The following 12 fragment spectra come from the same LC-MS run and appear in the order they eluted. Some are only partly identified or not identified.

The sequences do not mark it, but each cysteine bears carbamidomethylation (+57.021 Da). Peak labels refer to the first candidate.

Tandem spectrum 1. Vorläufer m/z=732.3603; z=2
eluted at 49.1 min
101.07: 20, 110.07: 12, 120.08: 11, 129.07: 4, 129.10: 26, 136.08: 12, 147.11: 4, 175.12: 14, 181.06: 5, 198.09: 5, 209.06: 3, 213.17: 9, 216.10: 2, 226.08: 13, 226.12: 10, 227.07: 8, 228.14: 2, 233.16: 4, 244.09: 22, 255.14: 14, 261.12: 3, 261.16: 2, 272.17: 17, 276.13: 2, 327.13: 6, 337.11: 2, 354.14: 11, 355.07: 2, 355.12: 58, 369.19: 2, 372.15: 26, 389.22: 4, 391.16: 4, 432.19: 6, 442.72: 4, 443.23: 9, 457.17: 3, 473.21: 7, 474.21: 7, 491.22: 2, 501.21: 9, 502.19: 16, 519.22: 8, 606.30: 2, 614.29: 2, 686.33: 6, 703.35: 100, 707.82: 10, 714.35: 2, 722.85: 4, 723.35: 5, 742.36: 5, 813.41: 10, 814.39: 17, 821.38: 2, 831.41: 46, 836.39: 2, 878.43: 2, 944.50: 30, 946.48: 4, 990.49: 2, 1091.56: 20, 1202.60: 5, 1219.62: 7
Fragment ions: y1 = 175.12; y2 = 272.17; y4 = 443.23; y5 = 606.30; y6 = 703.35; y7 = 831.41; y8 = 944.50; y9 = 1091.56; y10 = 1219.62; b2 = 244.09; b3 = 372.15; b4 = 519.22; y2-NH3 = 255.14; y3-NH3 = 369.19; y6-NH3 = 686.33; y7-NH3 = 814.39; y10-NH3 = 1202.60; b2-H2O = 226.08; b2-NH3 = 227.07; b3-H2O = 354.14; b3-NH3 = 355.12; b4-H2O = 501.21; b4-NH3 = 502.19; b5-H2O = 614.29; b6-H2O = 742.36; a1 = 101.07; a2 = 216.10; a4 = 491.22; p-H2O^2+ = 722.85; p-NH3^2+ = 723.35; internal QP = 226.12; internal FI-CO = 233.16; internal PY = 261.12; internal FI = 261.16; internal QF = 276.13; internal QFI = 389.22; internal DQF = 391.16; internal PYGN = 432.19; imm F = 120.08; imm Y = 136.08
Proposed sequence: QDQFIQPYGNPR at M+1 [99%]
Theoretical neutral mass: 1461.7001 Da
Bonds covered: 9 of 11
Taxon: Dreissena polymorpha

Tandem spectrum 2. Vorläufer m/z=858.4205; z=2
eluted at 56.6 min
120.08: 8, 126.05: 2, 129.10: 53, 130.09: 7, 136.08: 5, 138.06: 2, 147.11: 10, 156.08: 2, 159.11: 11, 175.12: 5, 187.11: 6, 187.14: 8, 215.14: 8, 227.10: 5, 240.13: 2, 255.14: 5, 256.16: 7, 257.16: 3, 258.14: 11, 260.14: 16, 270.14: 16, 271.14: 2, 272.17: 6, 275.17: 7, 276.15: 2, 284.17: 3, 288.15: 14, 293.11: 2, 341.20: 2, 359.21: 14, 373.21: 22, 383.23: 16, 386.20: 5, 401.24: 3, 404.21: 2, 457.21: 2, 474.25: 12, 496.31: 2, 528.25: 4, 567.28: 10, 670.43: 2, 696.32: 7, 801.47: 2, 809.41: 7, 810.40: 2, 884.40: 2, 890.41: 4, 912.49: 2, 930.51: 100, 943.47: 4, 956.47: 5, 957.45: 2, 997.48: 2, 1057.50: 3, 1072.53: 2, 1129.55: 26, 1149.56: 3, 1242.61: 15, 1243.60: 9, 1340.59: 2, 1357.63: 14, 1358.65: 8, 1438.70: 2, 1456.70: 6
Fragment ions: y1 = 147.11; y2 = 275.17; y3 = 404.21; y4 = 567.28; y5 = 696.32; y6 = 809.41; y7 = 956.47; y10 = 1242.61; y11 = 1357.63; y12 = 1456.70; b2 = 260.14; b3 = 359.21; b10 = 1149.56; y1-H2O = 129.10; y1-NH3 = 130.09; y2-H2O = 257.16; y2-NH3 = 258.14; y3-H2O = 386.20; y11-NH3 = 1340.59; y12-H2O = 1438.70; b3-H2O = 341.20; b4-NH3 = 457.21; b8-NH3 = 890.41; imm F = 120.08; imm Y = 136.08
Proposed sequence: MKVN(+0.98)GQTFLEYEQK [95%]
Theoretical neutral mass: 1714.8236 Da
Bonds covered: 10 of 13
Taxon: Dreissena polymorpha

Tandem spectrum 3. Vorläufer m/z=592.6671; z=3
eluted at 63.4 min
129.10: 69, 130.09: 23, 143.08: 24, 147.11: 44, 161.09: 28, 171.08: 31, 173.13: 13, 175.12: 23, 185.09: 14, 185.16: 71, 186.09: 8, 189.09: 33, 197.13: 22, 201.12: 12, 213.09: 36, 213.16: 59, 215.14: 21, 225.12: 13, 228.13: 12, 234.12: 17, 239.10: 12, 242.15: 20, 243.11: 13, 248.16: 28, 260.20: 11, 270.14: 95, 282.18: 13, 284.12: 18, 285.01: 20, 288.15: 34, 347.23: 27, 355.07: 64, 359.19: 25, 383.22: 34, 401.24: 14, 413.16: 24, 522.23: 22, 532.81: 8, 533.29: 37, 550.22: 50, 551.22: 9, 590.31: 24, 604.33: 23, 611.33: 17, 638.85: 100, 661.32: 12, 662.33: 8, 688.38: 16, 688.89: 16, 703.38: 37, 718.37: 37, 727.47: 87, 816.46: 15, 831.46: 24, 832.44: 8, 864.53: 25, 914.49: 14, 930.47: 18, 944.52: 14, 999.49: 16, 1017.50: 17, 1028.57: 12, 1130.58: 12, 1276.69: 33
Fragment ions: y1 = 147.11; y2 = 260.20; y3 = 347.23; y7 = 727.47; y8 = 864.53; y10^2+ = 532.81; y12 = 1276.69; y12^2+ = 638.85; y13^2+ = 688.38; b2 = 189.09; b3 = 288.15; b4 = 401.24; y1-H2O = 129.10; y1-NH3 = 130.09; y4-NH3^2+ = 215.14; b2-H2O = 171.08; b3-H2O = 270.14; a2 = 161.09; internal PLA = 282.18; internal PDA = 284.12; internal PDAE = 413.16; internal PDAEH = 550.22
Proposed sequence: STVIVPDAEHPLAVSIK [75%]; else none of these [25%]

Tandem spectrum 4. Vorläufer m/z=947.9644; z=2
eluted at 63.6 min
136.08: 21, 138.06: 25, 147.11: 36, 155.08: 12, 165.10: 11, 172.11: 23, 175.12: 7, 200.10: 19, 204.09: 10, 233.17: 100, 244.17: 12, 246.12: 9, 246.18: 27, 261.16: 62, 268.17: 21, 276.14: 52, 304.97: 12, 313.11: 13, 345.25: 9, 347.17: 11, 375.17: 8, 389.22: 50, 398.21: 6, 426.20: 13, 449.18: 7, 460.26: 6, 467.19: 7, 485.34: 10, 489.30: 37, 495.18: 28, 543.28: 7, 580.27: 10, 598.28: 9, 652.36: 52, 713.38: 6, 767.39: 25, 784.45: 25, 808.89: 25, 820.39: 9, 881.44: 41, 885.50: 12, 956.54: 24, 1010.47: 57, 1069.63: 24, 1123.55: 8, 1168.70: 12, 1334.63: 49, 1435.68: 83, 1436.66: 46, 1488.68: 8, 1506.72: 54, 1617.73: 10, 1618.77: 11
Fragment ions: y1 = 147.11; y2 = 246.18; y3 = 345.25; y5 = 489.30; y6 = 652.36; y7 = 767.39; y8 = 881.44; y9 = 1010.47; y10 = 1123.55; y13 = 1334.63; y14 = 1435.68; y15 = 1506.72; b2 = 261.16; b3 = 389.22; b4 = 460.26; y15-H2O = 1488.68; y16-NH3 = 1617.73; y16-H2O^2+ = 808.89; b5-H2O = 543.28; a2 = 233.17; internal QA-CO = 172.11; internal QA = 200.10; internal FQ = 276.14; internal TD(-18.01)GG = 313.11; internal FQA = 347.17; imm Y = 136.08
Proposed sequence: IFQATD(-18.01)GGIENDYGSVVK [85%]; else none of these [15%]
Theoretical neutral mass: 1893.9109 Da
Bonds covered: 13 of 17

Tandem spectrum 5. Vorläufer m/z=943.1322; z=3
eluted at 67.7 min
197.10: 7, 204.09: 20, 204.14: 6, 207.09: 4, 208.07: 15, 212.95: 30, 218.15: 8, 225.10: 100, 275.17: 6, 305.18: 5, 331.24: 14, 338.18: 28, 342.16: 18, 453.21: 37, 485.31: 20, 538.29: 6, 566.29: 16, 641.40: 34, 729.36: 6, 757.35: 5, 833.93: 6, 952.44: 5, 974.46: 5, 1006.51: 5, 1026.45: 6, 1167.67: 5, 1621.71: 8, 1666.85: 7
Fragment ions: y2 = 218.15; y3 = 331.24; y7 = 641.40; y12 = 1167.67; y17 = 1666.85; y17^2+ = 833.93; b2 = 225.10; b3 = 338.18; b4 = 453.21; b5 = 566.29; b6 = 729.36; b9 = 974.46; b2-H2O = 207.09; a2 = 197.10
Proposed sequence: SHIDIYSASWGPDDDGRVVDGPGVLAK at M+1 [90%]
Theoretical neutral mass: 2825.3620 Da
Bonds covered: 11 of 26
Taxon: Dreissena polymorpha

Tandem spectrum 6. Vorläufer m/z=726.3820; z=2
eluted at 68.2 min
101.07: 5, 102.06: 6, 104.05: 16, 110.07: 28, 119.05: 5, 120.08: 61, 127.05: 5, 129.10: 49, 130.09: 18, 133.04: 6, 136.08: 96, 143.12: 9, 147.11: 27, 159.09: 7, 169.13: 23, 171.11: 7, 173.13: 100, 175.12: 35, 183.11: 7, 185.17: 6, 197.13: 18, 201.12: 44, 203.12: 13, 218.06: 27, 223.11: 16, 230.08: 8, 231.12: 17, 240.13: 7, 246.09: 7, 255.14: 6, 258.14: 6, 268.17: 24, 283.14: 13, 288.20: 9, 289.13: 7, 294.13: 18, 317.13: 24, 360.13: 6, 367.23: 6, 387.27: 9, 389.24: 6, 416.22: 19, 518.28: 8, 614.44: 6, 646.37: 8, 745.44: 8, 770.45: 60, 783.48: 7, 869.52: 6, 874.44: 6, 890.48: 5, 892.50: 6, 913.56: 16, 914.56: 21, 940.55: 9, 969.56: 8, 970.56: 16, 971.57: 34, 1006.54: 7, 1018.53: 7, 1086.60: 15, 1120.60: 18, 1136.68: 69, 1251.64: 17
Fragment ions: none made
Proposed sequence: no confident match

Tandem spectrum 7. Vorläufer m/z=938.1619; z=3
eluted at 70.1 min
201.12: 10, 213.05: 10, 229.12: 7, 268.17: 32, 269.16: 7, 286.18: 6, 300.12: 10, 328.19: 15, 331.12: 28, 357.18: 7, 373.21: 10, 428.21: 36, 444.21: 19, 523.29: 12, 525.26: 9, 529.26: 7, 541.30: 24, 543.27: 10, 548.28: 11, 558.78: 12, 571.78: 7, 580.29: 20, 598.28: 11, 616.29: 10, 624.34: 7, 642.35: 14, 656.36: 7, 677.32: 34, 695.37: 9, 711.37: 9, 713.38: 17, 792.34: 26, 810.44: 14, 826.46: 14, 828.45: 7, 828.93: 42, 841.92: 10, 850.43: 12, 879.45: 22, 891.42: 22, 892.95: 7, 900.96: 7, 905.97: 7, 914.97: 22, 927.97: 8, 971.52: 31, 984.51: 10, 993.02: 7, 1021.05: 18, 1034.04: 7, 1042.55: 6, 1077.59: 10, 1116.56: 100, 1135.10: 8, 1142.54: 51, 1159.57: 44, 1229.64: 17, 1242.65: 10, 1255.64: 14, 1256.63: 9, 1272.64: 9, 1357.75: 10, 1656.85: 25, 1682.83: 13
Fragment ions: none made
Proposed sequence: unassigned

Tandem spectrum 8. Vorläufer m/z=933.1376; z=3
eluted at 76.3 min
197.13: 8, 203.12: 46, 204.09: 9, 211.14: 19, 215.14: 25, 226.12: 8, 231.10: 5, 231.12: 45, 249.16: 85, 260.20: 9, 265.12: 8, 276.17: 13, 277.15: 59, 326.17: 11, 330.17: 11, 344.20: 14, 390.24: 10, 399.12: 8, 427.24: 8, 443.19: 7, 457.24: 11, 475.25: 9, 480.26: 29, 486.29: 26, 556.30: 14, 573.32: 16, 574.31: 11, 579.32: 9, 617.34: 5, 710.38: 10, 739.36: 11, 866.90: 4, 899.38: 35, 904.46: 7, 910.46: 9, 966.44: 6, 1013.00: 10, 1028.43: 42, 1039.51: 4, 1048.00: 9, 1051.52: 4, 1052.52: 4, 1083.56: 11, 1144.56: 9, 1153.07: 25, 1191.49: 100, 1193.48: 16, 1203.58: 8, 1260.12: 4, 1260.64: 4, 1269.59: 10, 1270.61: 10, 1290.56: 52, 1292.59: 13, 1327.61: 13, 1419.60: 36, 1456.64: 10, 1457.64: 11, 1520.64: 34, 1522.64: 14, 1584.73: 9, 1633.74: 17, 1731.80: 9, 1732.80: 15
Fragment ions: y2 = 260.20; y4 = 486.29; y5 = 573.32; y6 = 710.38; y8 = 910.46; y9 = 1039.51; y11 = 1327.61; y12 = 1456.64; y13 = 1584.73; y14 = 1731.80; y17^2+ = 1048.00; y19^2+ = 1153.07; y20^2+ = 1203.58; y21^2+ = 1260.12; b2 = 277.15; b3 = 390.24; y5-NH3 = 556.30; y19-NH3^2+ = 1144.56; a2 = 249.16; internal TPIY = 475.25; y12 13C = 1457.64; y14 13C = 1732.80
Proposed sequence: YILTPIYTVFKECQEAEHSPELK at M+2 [99%]
Theoretical neutral mass: 2794.3888 Da
Bonds covered: 14 of 22
Taxon: Dreissena polymorpha

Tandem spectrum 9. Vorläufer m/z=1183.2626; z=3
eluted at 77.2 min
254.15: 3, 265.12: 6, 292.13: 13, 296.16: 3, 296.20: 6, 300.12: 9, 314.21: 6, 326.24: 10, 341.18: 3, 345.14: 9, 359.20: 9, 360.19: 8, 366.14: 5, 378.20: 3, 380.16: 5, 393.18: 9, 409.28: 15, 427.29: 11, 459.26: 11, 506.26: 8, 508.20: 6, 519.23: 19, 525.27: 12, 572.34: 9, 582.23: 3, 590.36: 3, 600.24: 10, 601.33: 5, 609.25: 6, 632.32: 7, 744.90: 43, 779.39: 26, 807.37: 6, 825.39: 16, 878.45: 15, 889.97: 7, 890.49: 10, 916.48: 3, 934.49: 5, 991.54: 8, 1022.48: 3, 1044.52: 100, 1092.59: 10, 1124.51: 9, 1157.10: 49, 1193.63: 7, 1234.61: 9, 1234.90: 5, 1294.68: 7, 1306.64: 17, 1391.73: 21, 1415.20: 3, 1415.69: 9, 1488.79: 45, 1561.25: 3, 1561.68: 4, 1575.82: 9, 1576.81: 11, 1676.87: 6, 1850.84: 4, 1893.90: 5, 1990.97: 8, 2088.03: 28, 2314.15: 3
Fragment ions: y3 = 359.20; y4 = 519.23; y5 = 632.32; y6 = 779.39; y7 = 878.45; y8 = 991.54; y9 = 1092.59; y10 = 1193.63; y11 = 1294.68; y12 = 1391.73; y13 = 1488.79; y13^2+ = 744.90; y14 = 1575.82; y15 = 1676.87; y17 = 1893.90; y18 = 1990.97; y19 = 2088.03; y19^2+ = 1044.52; y21^2+ = 1157.10; y24^2+ = 1306.64; b3 = 326.24; b4 = 427.29; b5 = 590.36; b8 = 934.49; b4-H2O = 409.28; b5-H2O = 572.34; b8-H2O = 916.48; internal TY = 265.12; internal YQ = 292.13; internal PPT = 296.16; internal VLT-H2O = 296.20; internal DPS = 300.12; internal VLT = 314.21; internal DPK = 341.18; internal QTD = 345.14; internal LTY-H2O = 360.19; internal LTY = 378.20; internal TYQ = 393.18; internal LTYQ = 506.26; internal YQTD = 508.20; internal PSDPK = 525.27; internal PPGCTS = 600.24; y14 13C = 1576.81
Proposed sequence: LVLTYQTDPSDPKPPGCTSPPTTTLVFICPSR at M+2 [99%]
Theoretical neutral mass: 3544.7582 Da
Bonds covered: 21 of 31
Taxon: Dreissena polymorpha

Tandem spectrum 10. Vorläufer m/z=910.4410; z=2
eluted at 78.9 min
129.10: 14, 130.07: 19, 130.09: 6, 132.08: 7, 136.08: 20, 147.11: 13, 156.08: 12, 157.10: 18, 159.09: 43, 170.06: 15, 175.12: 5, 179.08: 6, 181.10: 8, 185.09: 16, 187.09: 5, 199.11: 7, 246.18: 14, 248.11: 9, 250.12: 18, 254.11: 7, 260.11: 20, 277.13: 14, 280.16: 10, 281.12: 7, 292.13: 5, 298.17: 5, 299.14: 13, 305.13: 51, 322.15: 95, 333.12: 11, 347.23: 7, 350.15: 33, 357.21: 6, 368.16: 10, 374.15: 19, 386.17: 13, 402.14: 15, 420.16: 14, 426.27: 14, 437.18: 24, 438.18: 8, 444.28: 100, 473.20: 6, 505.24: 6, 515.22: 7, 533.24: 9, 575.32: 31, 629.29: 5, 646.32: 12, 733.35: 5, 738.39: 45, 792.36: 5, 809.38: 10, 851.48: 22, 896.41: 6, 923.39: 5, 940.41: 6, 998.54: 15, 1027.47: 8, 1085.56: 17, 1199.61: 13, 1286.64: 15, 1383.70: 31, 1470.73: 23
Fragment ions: y1 = 147.11; y2 = 246.18; y3 = 347.23; y4 = 444.28; y5 = 575.32; y6 = 738.39; y7 = 851.48; y8 = 998.54; y9 = 1085.56; y10 = 1199.61; y11 = 1286.64; y12 = 1383.70; y13 = 1470.73; b2 = 350.15; b3 = 437.18; y1-H2O = 129.10; y1-NH3 = 130.09; y4-H2O = 426.27; a2 = 322.15; internal SP-CO = 157.10; internal PT-H2O = 181.10; internal SP = 185.09; internal PT = 199.11; internal PTV-H2O = 280.16; internal PSN-H2O = 281.12; internal PTV = 298.17; internal PSN = 299.14; internal SPSN = 386.17; internal PSNSF = 533.24; internal PSNSFI = 646.32; imm Y = 136.08; imm W = 159.09
Proposed sequence: WYSPSNSFIYMPTVK [75%]; else none of these [25%]

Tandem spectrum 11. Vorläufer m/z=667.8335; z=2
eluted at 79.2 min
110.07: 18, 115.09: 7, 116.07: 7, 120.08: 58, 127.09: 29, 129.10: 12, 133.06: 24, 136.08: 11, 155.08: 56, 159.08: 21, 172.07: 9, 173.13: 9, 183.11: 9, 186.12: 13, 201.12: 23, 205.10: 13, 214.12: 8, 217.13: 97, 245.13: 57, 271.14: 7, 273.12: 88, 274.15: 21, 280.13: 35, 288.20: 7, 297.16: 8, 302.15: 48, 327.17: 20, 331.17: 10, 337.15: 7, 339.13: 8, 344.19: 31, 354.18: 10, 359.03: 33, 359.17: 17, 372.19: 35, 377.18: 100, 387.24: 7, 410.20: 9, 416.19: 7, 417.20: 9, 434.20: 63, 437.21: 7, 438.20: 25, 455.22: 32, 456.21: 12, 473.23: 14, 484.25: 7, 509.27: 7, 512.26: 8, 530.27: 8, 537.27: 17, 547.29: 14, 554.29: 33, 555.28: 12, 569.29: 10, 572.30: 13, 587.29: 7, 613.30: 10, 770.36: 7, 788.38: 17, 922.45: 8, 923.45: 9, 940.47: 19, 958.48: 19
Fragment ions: y2 = 133.06; y3 = 280.13; y4 = 377.18; y5 = 434.20; y6 = 547.29; b2 = 159.08; b3 = 273.12; b4 = 372.19; b5 = 473.23; b6 = 572.30; b8 = 788.38; b10 = 958.48; y4-H2O = 359.17; b4-H2O = 354.18; b5-H2O = 455.22; b5-NH3 = 456.21; b6-H2O = 554.29; b8-H2O = 770.36; b10-H2O = 940.47; a4 = 344.19; internal GP-CO = 127.09; internal GP = 155.08; internal GN = 172.07; internal VT-CO = 173.13; internal VT-H2O = 183.11; internal NV-CO = 186.12; internal VT = 201.12; internal FG = 205.10; internal NV = 214.12; internal PF-CO = 217.13; internal PF = 245.13; internal GNV = 271.14; internal GPF = 302.15; internal TVTD = 417.20; imm F = 120.08
Proposed sequence: TGNVTVTDLGPFGG [99%]
Theoretical neutral mass: 1333.6514 Da
Bonds covered: 10 of 13

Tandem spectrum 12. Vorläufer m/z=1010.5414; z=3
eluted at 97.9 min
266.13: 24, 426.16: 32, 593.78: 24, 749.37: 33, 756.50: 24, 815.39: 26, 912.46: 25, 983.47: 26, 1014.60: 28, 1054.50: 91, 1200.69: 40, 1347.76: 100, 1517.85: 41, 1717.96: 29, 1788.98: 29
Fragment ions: y6 = 756.50; y8 = 1014.60; y10 = 1200.69; y11 = 1347.76; y13 = 1517.85; y15 = 1717.96; y16 = 1788.98; b3 = 266.13; b4 = 426.16; b7 = 749.37; b9 = 983.47; b10 = 1054.50
Proposed sequence: GHACPILYAAWAEAGLFSVEELLNLRK at M+1 [90%]
Theoretical neutral mass: 3027.5640 Da
Bonds covered: 12 of 26

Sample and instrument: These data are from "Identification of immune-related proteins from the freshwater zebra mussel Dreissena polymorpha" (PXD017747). Sample: Dreissena polymorpha. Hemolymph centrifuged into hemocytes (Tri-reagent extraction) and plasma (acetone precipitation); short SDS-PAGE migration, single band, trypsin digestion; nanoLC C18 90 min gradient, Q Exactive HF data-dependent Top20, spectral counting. Protein digestion was performed with trypsin. Mass spectrometer used: Q Exactive HF.